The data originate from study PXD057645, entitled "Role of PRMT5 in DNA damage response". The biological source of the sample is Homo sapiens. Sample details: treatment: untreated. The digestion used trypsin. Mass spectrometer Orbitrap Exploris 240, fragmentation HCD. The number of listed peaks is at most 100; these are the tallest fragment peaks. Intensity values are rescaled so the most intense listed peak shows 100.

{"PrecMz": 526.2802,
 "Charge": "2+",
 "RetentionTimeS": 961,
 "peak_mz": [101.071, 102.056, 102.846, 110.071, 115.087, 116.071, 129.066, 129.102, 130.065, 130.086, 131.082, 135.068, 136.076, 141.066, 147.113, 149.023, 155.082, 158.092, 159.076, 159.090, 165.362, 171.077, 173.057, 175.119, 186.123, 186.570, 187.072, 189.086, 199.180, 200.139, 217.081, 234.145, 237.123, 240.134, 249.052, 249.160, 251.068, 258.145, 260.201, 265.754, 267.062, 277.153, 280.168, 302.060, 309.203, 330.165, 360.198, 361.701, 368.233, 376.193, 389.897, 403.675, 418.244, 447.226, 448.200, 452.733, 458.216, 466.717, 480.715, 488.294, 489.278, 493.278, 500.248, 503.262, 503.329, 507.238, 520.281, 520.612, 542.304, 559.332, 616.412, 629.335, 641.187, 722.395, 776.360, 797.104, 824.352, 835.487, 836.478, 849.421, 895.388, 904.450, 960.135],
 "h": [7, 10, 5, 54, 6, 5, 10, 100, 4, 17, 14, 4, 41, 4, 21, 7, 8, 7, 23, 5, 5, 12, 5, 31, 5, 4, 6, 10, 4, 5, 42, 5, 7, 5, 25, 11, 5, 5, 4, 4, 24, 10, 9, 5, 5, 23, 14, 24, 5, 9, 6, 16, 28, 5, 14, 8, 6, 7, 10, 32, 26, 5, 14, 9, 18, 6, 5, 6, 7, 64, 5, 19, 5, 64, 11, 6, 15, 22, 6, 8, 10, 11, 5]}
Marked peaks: 559.332 y5, 722.395 y6, 217.081 b2, 136.076 Imm-Y, 488.294 y4, 175.119 y1, 418.244 y7++, 361.701 y6++, 330.165 b3, 835.487 y7, 360.198 y3, 189.086 a2, 280.168 y5++, 101.071 Imm-Q, 542.304 y5-NH3, 158.092 y1-NH3
Leading candidate: TDLYAKQGR (99%)
Mods: none; Theoretical neutral mass: 1050.5458 Da; Matched intensity: 37%; Backbone bonds with an ion: 6 of 8; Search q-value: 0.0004; From protein: Structural maintenance of chromosomes protein 3 (SMC3, Q9UQE7); Residues: 373-381; Taxon: Homo sapiens; Residues whose order the peaks leave open: T1-D2, Q7-G8